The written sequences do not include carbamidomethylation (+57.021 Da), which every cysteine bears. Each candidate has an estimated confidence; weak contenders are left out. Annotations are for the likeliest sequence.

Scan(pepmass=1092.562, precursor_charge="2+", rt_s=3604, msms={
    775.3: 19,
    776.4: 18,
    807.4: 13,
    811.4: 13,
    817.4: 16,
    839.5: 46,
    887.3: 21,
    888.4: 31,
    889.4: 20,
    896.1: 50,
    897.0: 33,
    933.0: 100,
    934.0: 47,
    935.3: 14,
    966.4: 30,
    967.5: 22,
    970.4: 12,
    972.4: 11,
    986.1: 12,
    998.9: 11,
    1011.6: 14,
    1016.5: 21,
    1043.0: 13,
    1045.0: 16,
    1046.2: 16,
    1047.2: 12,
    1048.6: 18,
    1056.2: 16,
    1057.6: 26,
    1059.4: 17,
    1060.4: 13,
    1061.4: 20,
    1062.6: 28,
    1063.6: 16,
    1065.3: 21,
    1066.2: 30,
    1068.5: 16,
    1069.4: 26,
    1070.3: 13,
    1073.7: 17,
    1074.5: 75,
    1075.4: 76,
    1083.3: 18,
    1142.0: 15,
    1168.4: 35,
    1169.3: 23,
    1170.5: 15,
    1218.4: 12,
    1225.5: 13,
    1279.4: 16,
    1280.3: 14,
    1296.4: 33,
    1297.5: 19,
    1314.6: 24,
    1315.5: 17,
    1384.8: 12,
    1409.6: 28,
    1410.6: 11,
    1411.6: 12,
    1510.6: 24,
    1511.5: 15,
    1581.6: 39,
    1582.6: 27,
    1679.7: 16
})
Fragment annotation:
y(8)	966.4
y(10)	1168.4
y(11)	1296.4
y(12)	1409.6
y(13)	1510.6
y(14)	1581.6
b(7)	775.3
b(8)	888.4
b(9)	1016.5
b(11)	1218.4
b(8) isotope	889.4
y(8) isotope	967.5
y(10) isotope	1169.3
y(11) isotope	1297.5
y(12) isotope	1410.6
y(13) isotope	1511.5
y(14) isotope	1582.6
Top candidate: LKDFVATLQSDSFQQEISK (confidence 0.90)
PTMs: none | Matched intensity: 27% | Bond coverage: 6 of 18 | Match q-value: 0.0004 | Stretches of unproven order: L1-V5, S10-D11, S12-K19

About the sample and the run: enzyme=trypsin. Fragmentation type: CID. MS2 resolution: low (0.5 m/z tolerance).